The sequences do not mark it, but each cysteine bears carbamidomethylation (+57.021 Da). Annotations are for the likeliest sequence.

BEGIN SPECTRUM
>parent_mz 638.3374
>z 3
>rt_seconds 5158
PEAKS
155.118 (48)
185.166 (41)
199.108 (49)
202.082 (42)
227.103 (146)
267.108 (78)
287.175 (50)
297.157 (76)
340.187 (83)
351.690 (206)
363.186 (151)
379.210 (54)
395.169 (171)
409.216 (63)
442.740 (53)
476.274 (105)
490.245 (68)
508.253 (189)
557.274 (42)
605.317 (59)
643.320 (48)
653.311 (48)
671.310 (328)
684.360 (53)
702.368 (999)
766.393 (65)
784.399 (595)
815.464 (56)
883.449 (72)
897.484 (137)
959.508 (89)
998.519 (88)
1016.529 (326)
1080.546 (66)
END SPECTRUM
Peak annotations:
int. PE-CO	199.108
int. GGS	202.082
int. PE	227.103
b2	267.108
int. IPE	340.187
y6 2+	351.690
y3	363.186
int. HQI	379.210
b3	395.169
y8-H2O 2+	442.740
y4	476.274
b4-H2O	490.245
b4	508.253
y5	605.317
a5	643.320
b5-H2O	653.311
b5	671.310
y6-H2O	684.360
y6	702.368
b6-H2O	766.393
b6	784.399
b7	897.484
y9	959.508
y10-H2O	998.519
y10	1016.529
b10-H2O	1080.546
Candidate sequences:
  EHQIYLIGGSIPEISEK [confident, 99%]
PTMs: none
Calculated mass: 1911.9942 Da
Error: -2.0 ppm
Matched intensity: 91%
Cleavages seen: 11 of 16
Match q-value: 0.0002
Protein match: omega-amidase (RvY_15779-1, A0A1D1VXL6)
Protein positions: 76-92
Organism: Ramazzottius varieornatus
Measured neutral mass: 1911.990 Da
Residues whose order the peaks leave open: E1-H2, G9-I11, S15-K17

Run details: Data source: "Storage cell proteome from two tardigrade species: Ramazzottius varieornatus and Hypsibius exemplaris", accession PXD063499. The study's record names Ramazzottius varieornatus and Hypsibius exemplaris. Proteolysis: trypsin. Fragmentation was carried out by HCD, with Orbitrap Exploris 480 as the instrument.